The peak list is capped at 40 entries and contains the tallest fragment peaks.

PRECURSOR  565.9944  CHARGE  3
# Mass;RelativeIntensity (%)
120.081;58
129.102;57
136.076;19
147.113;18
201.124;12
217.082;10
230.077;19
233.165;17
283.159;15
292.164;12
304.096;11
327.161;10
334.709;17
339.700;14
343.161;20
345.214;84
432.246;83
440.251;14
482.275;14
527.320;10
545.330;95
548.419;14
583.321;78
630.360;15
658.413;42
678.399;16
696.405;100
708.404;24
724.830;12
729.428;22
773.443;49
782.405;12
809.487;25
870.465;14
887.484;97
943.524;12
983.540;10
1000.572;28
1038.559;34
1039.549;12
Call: GAKPQTLINDILSPTK
Assignment confidence: confident
Next best: n/a
PTMs: none | Precursor neutral mass: 1694.961 Da
Assigned peaks:
y1 147.113
y3 345.214
y4 432.246
y5 545.330
y6 658.413
y7 773.443
y8 887.484
y9 1000.572
b5 482.275
b6 583.321
b6++ 292.164
b7 696.405
b8 809.487
b10 1038.559
y1-H2O 129.102
y5-H2O 527.320
y8-NH3 870.465
y9-NH3 983.540
b3-H2O++ 120.081
b6-H2O++ 283.159
b7-H2O 678.399
b7-H2O++ 339.700
internal LS 201.124
internal ND 230.077
internal IND 343.161
internal PQTL 440.251

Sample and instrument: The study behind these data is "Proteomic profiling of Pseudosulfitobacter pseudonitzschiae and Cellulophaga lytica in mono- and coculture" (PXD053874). The study covers Cellulophaga lytica and Pseudosulfitobacter pseudonitzschiae. Digestion of the proteins employed trypsin. MS/MS on Orbitrap Exploris 480, fragmentation by HCD.